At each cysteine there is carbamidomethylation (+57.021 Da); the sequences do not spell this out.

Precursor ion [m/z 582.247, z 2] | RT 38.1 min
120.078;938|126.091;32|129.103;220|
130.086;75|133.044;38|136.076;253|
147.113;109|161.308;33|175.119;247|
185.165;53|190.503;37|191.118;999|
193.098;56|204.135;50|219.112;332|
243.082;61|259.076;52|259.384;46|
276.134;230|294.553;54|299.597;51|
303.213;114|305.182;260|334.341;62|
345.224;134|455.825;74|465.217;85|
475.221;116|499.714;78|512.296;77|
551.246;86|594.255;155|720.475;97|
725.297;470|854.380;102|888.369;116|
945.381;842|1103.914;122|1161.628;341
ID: AFGYMECSAK
Estimated probability: 99%
Modifications: only the fixed ones; Formula: C50H74N12O16S2; Matched intensity: 56%; Bond coverage: 7 of 9; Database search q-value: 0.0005; Precursor neutral mass: 1162.479 Da; Termini: one end was not made by the enzyme
Peak labels: y1-H2O at 129.103 | y1-NH3 at 130.086 | Imm-C(cam) at 133.044 | Imm-Y at 136.076 | y1 at 147.113 | a2 at 191.118 | b2 at 219.112 | b3 at 276.134 | y3 at 305.182 | y4 at 465.217 | y5 at 594.255 | y6 at 725.297 | y8 at 945.381

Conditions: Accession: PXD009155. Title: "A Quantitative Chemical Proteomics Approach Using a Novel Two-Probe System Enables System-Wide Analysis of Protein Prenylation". Species in the dataset: Homo sapiens and Mus musculus. Digested with trypsin. Tandem mass spectra were obtained on Q Exactive.